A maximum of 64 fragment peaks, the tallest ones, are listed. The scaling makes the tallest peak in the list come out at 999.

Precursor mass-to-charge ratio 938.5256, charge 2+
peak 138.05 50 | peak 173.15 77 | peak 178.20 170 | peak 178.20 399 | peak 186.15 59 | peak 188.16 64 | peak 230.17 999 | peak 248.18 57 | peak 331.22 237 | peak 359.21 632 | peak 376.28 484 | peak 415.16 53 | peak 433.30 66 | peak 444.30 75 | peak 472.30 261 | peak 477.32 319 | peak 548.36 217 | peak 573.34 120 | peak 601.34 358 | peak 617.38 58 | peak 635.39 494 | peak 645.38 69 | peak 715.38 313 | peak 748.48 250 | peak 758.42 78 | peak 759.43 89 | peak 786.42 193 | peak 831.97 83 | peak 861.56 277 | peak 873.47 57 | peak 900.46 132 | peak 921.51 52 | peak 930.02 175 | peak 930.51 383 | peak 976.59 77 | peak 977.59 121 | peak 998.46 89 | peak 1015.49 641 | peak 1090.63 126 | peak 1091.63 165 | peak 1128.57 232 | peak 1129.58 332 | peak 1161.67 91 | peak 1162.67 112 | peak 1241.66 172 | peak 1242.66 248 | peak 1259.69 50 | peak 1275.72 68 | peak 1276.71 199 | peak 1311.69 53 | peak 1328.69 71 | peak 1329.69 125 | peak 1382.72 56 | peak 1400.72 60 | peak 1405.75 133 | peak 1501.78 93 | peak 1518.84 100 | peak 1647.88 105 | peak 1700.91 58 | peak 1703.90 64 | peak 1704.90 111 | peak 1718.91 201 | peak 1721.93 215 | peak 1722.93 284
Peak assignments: y1 +K(tmt) 376.28, y2 +T 477.32, y3 +A 548.36, y4 +S 635.39, y5 +L 748.48, y6 +L 861.56, y7 +D 976.59, y8 +N 1090.63, y9 +A 1161.67, y10 +N 1275.72, y12 2+ +LE 759.43, b1 +(tmt)-E 359.21, b2 +L 472.30, b3 +E 601.34, b4 +N 715.38, b5 +A 786.42, b6 +N 900.46, b7 +D 1015.49, b8 +L 1128.57, b9 +L 1241.66, b10 +S 1328.69, y4-H2O 617.38, b7-NH3 998.46, a1 331.22, a2 444.30, a3 573.34, a5 758.42, int. NAND 415.16, whole tag 230.17, y8 iso1 1091.63, y9 iso1 1162.67, b9 iso1 1242.66
Leading candidate: (tmt)-ELENANDLLSATK(tmt) (firm, 99%)
PTMs: a TMT 6/10/11-plex tag on the N-terminus and a TMT 6/10/11-plex tag on K13 | Calculated monoisotopic mass: 1875.0355 Da | Error: +0.6 ppm | Intensity explained: 65% | Source protein: Nucleoprotein TPR (Tpr, F6ZDS4) | Species: Mus musculus

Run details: The sample material stems from Mus musculus. Sample conditions: run type: fraction series; material: liver; genotype: Hlcs floxed; time: 24 h fasted; tmt mix: eGFP-injected control and iCre-injected Hlcs liver knockout; fraction: 1. Digestion protease: trypsin. Run on Orbitrap Fusion Lumos, fragmented with HCD.